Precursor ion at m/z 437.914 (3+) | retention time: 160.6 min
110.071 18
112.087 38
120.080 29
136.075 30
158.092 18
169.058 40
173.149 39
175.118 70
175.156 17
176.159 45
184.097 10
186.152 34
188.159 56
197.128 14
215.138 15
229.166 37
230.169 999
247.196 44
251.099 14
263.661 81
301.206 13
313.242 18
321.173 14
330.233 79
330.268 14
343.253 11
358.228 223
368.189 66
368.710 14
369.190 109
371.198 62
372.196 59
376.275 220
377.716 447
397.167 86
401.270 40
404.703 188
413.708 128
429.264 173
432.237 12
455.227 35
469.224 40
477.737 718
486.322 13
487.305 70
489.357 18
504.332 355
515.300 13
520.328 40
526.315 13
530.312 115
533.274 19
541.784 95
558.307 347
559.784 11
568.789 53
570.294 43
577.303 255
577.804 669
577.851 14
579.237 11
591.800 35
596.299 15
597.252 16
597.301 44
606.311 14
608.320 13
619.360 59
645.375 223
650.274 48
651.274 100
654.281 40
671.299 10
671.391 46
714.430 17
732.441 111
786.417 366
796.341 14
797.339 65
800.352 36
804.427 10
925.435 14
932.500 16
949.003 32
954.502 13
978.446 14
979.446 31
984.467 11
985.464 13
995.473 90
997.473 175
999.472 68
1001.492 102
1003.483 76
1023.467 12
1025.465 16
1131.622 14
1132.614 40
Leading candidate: no reliable match

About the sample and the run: The sample was prepared from Chlamydomonas reinhardtii. Recorded for this sample: method: TMT 6-plex, Q Exactive Plus. Peptides were generated by digestion with trypsin. The fragments were produced by HCD.